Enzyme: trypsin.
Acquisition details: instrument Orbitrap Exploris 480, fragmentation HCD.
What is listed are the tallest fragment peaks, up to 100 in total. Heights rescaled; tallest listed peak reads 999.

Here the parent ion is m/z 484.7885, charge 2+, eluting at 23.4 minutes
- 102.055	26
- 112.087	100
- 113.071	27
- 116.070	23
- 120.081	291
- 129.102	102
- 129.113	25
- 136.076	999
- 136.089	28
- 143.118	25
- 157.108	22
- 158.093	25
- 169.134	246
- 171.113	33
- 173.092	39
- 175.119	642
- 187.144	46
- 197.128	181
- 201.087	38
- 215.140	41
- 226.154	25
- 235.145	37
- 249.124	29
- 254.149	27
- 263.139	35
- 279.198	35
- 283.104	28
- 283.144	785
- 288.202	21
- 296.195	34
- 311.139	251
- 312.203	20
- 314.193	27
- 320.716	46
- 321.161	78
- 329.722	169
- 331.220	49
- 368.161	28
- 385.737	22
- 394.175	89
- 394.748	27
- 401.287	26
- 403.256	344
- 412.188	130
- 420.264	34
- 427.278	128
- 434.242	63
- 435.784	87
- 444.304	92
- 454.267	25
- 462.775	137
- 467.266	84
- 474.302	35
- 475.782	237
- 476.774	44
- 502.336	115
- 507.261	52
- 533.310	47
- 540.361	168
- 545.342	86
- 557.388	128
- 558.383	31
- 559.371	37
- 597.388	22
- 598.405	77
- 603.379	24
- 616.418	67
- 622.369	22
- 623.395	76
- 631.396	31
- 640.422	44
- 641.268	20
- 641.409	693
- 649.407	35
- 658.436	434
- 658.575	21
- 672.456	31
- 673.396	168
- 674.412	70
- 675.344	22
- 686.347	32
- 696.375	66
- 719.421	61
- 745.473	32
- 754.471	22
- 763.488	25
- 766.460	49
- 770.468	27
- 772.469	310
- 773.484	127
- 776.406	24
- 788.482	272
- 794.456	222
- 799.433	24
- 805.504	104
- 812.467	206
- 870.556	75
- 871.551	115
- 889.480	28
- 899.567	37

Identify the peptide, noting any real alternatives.
1. YFTLIRR, 99%

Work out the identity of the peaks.
- R-NH3 immonium, 112.087
- F immonium, 120.081
- R immonium, 129.113
- Y immonium, 136.076
- y1-H2O, 157.108
- y1-NH3, 158.093
- y1, 175.119
- int TL-CO, 187.144
- int TL-H2O, 197.128
- int TL, 215.140
- int FT, 249.124
- y4++, 279.198
- a2, 283.144
- b2, 311.139
- y2-NH3, 314.193
- y5-H2O++, 320.716
- y5++, 329.722
- y2, 331.220
- b3-H2O, 394.175
- y6++, 403.256
- b3, 412.188
- y3-NH3, 427.278
- y3, 444.304
- prec-H2O++, 475.782
- b4-H2O, 507.261
- y4-NH3, 540.361
- y4, 557.388
- y5-H2O, 640.422
- y5-NH3, 641.409
- y5, 658.436
- a6, 766.460
- y6-NH3, 788.482
- b6, 794.456
- y6, 805.504

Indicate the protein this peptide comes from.
Small ribosomal subunit biogenesis GTPase RsgA (rsgA, B2UNU0), residues 136 to 142.

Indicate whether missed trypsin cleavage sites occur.
1 missed: after R6.

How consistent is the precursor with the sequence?
A theoretical m/z of 484.7874 puts the error at +2.2 ppm.